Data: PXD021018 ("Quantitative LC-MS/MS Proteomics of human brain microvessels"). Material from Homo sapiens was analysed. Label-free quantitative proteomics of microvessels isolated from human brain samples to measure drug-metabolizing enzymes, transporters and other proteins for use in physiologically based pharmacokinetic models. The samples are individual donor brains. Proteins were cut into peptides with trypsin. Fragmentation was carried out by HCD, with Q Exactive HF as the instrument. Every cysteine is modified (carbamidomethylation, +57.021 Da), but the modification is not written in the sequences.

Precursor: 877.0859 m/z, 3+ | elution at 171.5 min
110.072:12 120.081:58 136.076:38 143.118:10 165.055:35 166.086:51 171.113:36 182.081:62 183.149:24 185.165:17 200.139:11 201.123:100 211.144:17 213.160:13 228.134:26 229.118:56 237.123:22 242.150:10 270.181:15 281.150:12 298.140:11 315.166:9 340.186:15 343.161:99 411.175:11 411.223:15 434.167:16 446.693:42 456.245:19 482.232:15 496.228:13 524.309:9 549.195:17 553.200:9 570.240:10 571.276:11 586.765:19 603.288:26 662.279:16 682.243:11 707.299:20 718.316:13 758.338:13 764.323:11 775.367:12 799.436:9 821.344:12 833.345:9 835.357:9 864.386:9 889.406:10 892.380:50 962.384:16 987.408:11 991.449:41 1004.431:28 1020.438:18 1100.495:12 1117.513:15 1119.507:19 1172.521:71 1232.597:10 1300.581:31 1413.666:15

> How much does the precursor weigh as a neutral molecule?
Computed: 2628.236 Da. Method: (m/z − 1.00728) × 3.

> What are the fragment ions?
y1 at 182.081, y2 at 281.150, y6 at 603.288, y7 at 718.316, y8 at 833.345, y9 at 962.384, y11 at 1172.521, y11++ at 586.765, y13 at 1300.581, y14 at 1413.666, b2 at 229.118, b3 at 343.161, b4 at 456.245, b5 at 571.276, b7 at 775.367, b8 at 889.406, b9 at 1004.431, b10 at 1117.513, b7-NH3 at 758.338, b9-NH3 at 987.408, b10-NH3 at 1100.495, a2 at 201.123, a3 at 315.166, internal IG-CO at 143.118, internal IG at 171.113, internal PL-CO at 183.149, internal IV-CO at 185.165, internal LN-CO at 200.139, internal PL at 211.144, internal IV at 213.160, internal LN at 228.134, internal IGA at 242.150, internal VIG at 270.181, internal PLE at 340.186, internal APLE at 411.223, internal DGFN at 434.167, internal PLEDD at 570.240, internal PLEDDH at 707.299, H immonium at 110.072, F immonium at 120.081, Y immonium at 136.076

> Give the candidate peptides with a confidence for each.
  DLNLDGFNDIVIGAPLEDDHGGAVY (prob. 99%)

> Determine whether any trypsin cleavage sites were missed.
None were missed.

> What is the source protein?
Integrin alpha-1 (ITGA1, P56199), residues 580 to 604.